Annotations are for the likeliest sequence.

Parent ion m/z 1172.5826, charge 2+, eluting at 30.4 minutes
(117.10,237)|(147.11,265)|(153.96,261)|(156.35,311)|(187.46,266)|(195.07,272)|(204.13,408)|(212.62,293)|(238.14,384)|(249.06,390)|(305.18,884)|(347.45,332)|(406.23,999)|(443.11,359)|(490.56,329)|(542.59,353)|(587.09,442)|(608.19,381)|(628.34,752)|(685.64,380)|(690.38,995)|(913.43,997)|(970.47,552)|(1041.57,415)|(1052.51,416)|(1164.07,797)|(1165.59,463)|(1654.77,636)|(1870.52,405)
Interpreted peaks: y1 at 147.11 | y2 at 204.13 | y3 at 305.18 | y4 at 406.23 | y7 at 690.38 | b6 at 628.34 | b10 at 1052.51 | b11 at 1165.59 | b15 at 1654.77 | b17^2+ at 913.43 | prec-NH3^2+ at 1164.07
Putative peptide: RLTGAEHTGELC[Carbamidomethyl]TIDGNITTGK
Confidence in the match: good
Calculated monoisotopic mass: 2343.1489 Da | Matched intensity: 54% | Bonds covered: 9 of 21 | Neutral mass: 2343.151 Da | Order taken from the database: R1-E6, H7-E10, C12-D15, G16-N17

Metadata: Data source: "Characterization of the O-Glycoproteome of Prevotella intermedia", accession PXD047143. The sample is from Prevotella intermedia ATCC 25611 = DSM 20706. Sample details: strain: ATCC 25611. Enzyme: trypsin. Instrument: Orbitrap Fusion Lumos.